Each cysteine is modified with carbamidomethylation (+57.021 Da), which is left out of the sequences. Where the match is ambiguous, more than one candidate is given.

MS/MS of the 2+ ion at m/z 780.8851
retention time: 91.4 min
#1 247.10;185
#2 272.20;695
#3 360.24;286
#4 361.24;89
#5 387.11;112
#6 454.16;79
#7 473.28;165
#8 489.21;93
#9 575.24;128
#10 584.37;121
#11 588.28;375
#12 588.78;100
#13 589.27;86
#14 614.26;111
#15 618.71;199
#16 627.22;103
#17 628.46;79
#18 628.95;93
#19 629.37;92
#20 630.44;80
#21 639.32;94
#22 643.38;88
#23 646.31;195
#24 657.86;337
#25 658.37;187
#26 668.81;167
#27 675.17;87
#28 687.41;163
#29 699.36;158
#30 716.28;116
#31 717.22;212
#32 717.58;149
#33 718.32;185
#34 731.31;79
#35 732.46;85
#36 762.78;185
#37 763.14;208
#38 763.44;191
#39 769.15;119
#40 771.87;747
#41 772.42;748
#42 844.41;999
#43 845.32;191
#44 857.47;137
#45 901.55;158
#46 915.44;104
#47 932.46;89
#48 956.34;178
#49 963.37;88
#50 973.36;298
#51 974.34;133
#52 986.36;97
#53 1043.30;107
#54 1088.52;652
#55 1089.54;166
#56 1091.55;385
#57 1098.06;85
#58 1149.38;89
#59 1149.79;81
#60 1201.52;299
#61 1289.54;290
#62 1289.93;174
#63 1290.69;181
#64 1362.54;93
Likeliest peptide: FVLLDEPTAGMDPR [firm]
Calculated mass: 1559.7654 Da
Error: -6.2 ppm
Share of listed intensity explained: 51%
Bonds covered: 9 of 13
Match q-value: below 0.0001
Organism: Prymnesium parvum
Residues whose order the peaks leave open: F1-V2, P7-T8, G10-M11, P13-R14
Peak identities: y8+ 844.41, p-H2O++ 771.87, y2+ 272.20, y10+ 1088.52, b5+ 588.28, y12++ 657.86, y11+ 1201.52, y9+ 973.36, b12+ 1289.54, b3+ 360.24, y6+ 646.31, y8+ iso1 845.32, b2+ 247.10, y10+ iso1 1089.54, b4+ 473.28, b6-H2O+ 699.36, y9+ iso1 974.34, y5+ 575.24, y3+ 387.11, b8+ 915.44, b3+ iso1 361.24

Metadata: The sample material stems from Prymnesium parvum. Recorded for this sample: strain: 12B1; material: lyophilized cell pellet; extract: tryptic peptides (urea/SDS lysate). Digestion protease: trypsin. Spectra were recorded on Orbitrap Fusion using CID fragmentation. MS2 resolution: low (0.5 m/z tolerance).